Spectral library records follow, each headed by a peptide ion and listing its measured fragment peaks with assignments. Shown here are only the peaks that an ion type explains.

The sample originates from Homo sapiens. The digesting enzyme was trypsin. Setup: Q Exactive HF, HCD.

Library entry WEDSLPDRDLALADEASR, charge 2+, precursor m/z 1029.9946
158.092, 4 <y1-NH3>
159.091, 9 <imm W>
175.119, 17 <y1>
245.124, 5 <y2-NH3>
262.151, 3 <y2>
316.126, 4 <b2>
333.188, 19 <y3>
431.154, 4 <b3>
444.219, 6 <y4-H2O>
462.230, 73 <y4>
500.179, 4 <b4-H2O>
518.186, 6 <b4>
577.257, 6 <y5>
603.278, 4 <a5>
608.817, 51 <y11^2+>
613.259, 3 <b5-H2O>
631.269, 4 <b5>
648.294, 6 <y6>
706.338, 4 <b12^2+>
714.859, 11 <y13^2+>
761.371, 5 <y7>
771.404, 5 <y14^2+>
805.911, 4 <y15-H2O^2+>
806.411, 6 <y15-NH3^2+>
814.914, 100 <y15^2+>
832.417, 7 <y8>
863.923, 4 <y16-NH3^2+>
872.429, 27 <y16^2+>
945.499, 28 <y9>
999.460, 3 <b8>
1020.988, 18 <precursor-H2O^2+>
1021.490, 34 <precursor-NH3^2+>
1042.512, 5 <y10-H2O>
1060.527, 9 <y10>
1114.475, 17 <b9>
1199.590, 4 <y11-NH3>
1216.626, 4 <y11>
1298.606, 6 <b11>
1411.680, 31 <b12>
1454.724, 4 <a13>
1482.726, 4 <b13>
1483.730, 5 <b13 13C>
1597.750, 36 <b14>
1726.797, 9 <b15>
1727.797, 11 <b15 13C>
Probability correct: 0.99